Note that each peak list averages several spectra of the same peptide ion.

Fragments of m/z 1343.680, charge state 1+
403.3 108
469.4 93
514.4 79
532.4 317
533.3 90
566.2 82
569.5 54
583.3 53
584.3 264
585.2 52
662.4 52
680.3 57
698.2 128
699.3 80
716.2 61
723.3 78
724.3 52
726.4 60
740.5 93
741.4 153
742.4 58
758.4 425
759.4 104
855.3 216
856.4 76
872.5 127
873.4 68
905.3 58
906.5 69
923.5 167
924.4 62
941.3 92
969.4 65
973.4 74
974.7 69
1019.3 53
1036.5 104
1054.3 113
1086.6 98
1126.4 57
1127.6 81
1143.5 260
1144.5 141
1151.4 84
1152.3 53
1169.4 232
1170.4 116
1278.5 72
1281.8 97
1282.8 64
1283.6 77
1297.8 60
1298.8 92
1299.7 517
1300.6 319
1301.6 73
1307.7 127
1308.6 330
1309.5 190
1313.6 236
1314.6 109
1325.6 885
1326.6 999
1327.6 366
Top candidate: SLGITNPEEIDR
Assignment confidence: 0.99
Calculated mass: 1342.6729 Da | Share of listed intensity explained: 50% | Backbone bonds with an ion: 7 of 11 | Order not fixed by the main ion series: S1-L2, I4-T5, P7-E8, I10-D11
What each peak is: 403.3 y3, 532.4 y4, 533.3 y4 13C, 740.5 y6-H2O, 741.4 y6-NH3, 742.4 y6-NH3 13C, 758.4 y6, 759.4 y6 13C, 872.5 y7, 873.4 y7 13C, 923.5 b9-H2O, 924.4 b9-H2O 13C, 941.3 b9, 1036.5 b10-H2O, 1086.6 y9, 1143.5 y10, 1144.5 y10 13C, 1151.4 b11-H2O, 1152.3 b11-H2O 13C, 1169.4 b11, 1170.4 b11 13C, 1325.6 p-H2O, 1326.6 p-NH3

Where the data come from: Organism of origin: Escherichia coli. Fragmentation: CID. MS2 resolution: low (0.5 m/z tolerance).